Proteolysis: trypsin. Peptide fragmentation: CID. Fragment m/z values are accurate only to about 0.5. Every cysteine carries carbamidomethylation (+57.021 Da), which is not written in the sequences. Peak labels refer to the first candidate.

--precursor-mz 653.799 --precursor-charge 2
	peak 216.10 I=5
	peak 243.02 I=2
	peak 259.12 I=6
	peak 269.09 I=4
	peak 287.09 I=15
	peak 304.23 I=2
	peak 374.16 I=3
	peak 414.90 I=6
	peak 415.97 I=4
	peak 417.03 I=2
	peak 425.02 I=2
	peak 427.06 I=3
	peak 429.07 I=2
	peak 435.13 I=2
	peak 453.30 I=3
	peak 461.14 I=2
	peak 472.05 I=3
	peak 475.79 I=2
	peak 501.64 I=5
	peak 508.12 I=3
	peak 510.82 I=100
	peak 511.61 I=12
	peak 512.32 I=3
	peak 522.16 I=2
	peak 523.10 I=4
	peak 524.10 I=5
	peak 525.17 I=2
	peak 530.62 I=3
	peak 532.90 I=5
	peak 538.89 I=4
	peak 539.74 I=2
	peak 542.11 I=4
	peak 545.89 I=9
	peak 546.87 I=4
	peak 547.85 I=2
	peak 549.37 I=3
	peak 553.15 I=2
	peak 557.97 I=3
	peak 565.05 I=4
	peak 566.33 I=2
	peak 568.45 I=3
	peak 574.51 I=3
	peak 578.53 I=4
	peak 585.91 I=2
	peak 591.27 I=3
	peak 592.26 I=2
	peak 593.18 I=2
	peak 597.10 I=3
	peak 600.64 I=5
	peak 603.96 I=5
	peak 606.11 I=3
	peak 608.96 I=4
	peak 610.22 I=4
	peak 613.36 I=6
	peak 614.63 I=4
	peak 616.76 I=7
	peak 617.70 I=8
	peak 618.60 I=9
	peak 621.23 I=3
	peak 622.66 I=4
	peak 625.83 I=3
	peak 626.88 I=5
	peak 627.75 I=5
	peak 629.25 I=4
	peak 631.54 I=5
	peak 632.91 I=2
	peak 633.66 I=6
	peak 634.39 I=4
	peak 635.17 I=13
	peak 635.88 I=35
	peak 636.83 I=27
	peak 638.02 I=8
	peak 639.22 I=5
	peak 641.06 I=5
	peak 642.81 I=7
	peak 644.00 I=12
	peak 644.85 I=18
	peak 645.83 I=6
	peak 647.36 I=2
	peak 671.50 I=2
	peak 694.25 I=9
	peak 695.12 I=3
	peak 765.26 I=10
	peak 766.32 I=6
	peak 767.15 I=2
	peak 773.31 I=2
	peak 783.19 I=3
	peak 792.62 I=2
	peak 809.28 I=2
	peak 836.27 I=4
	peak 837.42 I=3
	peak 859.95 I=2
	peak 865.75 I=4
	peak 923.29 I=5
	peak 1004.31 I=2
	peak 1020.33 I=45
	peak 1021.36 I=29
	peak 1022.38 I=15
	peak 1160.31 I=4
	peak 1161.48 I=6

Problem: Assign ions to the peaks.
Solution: 374.16 = y_4, 694.25 = y_6 +CC, 765.26 = y_7 +A, 836.27 = y_8 +A, 923.29 = y_9 +S, 1020.33 = y_10 +P, 510.82 = y_10^2, 216.10 = b_3 +TGG, 287.09 = b_4 +A, 773.31 = b_9, 1004.31 = b_11 +CA, 269.09 = b_4-H2O, 259.12 = a_4, 644.85 = prec-H2O^2, 695.12 = y_6 iso1, 766.32 = y_7 iso1, 837.42 = y_8 iso1, 1021.36 = y_10 iso1

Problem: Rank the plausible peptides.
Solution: TGGAPSAACCAGVK
Confidence in the match: 99%
Alternative assignments: none in contention

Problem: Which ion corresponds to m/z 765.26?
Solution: The ion at m/z 765.26 is y_7, corresponding to the last 7 residues (ACCAGVK), charge 1+.

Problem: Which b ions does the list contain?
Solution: b3, b4, b9 and b11.